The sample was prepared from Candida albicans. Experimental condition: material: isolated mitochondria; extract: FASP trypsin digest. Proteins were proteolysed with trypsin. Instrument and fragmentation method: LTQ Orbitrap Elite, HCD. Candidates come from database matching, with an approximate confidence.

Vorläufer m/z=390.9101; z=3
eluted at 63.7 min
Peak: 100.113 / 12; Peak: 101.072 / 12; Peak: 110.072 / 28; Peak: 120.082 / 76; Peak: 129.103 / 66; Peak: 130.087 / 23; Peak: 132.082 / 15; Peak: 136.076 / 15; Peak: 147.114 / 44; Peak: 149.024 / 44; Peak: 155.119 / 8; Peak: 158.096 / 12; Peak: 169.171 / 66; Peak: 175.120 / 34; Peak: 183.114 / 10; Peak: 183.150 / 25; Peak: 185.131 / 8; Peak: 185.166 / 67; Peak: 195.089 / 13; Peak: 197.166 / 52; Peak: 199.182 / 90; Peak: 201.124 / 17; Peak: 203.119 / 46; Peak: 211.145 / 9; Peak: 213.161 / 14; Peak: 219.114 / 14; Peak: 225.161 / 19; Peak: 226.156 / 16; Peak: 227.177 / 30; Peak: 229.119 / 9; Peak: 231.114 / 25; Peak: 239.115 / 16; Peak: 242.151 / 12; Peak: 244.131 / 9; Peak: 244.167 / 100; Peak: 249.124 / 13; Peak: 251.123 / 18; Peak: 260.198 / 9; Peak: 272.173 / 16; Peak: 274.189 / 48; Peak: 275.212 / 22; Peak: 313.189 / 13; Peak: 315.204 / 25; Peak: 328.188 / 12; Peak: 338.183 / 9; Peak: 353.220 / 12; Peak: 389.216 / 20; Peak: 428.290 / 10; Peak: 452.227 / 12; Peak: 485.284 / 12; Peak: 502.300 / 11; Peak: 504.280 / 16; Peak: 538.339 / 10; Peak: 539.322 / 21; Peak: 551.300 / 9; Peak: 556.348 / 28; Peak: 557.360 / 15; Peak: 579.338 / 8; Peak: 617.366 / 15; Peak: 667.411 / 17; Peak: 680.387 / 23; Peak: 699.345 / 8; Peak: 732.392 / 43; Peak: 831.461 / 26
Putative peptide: IILVDINDKK
Certainty: 0.99
Competing matches: -
Theoretical neutral mass: 1169.7020 Da
Explained intensity: 25%
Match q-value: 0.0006
Protein match: S-(hydroxymethyl)glutathione dehydrogenase (FDH3, A0A1D8PU61)
Residues: 223-232
Organism: Candida albicans
Residues the ladder does not order: N7-D8
Fragment matches:
199.18 → a2+
129.10 → y1-H2O+
147.11 → y1+
732.39 → y6+
227.18 → b2+
831.46 → y7+
130.09 → y1-NH3+
275.21 → y2+
504.28 → y4+
617.37 → y5+
328.19 → int. LVD
244.13 → y4-NH3++